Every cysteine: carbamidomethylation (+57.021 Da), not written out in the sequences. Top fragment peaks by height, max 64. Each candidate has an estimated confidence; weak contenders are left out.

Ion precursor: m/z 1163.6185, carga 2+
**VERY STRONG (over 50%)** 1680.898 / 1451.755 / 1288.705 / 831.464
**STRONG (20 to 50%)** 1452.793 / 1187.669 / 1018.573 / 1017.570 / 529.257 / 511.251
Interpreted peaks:
831.46  y7
1017.57  y9
1187.67  y11
1288.71  y12
1680.90  y15
529.26  b6-H2O
Top hit: TSSATVVTQYTGLSVSQLSQLR - toss-up, 60%; something else - toss-up, 40%
Measured neutral mass: 2325.222 Da

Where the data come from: The sample was obtained from Amycolatopsis mediterranei S699. Proteome profiling compares wild type Amycolatopsis mediterranei S699 with the mutant DCO#34, which produces 24-desmethylrifamycin B, at 42 h and 96 h of growth to study how rifamycin and its analog are made. A strain that does not produce the analog serves as negative control. The proteins were cleaved with trypsin. Data were collected on Q Exactive.